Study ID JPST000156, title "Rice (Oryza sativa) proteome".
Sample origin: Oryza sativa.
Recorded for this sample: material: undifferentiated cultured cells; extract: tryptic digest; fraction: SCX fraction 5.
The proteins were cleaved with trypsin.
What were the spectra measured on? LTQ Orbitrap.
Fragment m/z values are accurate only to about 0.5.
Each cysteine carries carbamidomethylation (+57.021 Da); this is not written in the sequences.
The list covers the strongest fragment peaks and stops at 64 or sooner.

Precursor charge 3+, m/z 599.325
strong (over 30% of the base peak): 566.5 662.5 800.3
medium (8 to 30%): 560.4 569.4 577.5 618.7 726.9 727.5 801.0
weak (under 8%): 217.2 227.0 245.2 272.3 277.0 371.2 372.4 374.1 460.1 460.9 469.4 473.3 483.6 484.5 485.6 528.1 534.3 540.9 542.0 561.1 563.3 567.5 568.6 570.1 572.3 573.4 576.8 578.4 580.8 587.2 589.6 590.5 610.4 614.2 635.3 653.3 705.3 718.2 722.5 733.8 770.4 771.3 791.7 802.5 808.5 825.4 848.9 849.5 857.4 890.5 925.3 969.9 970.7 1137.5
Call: VPFESVGNGGFKPASFR
Confidence: 99%
Chemical formula: C83H122N22O23 | Calculated mass: 1794.9053 Da | Backbone bonds with an ion: 7 of 16
Annotation:
566.5  y16³⁺
800.3  y15²⁺
662.5  y13²⁺
726.9  y14²⁺
577.5  y5
569.4  y11²⁺
618.7  y12²⁺
848.9  y16²⁺
578.4  y5+i
473.3  b4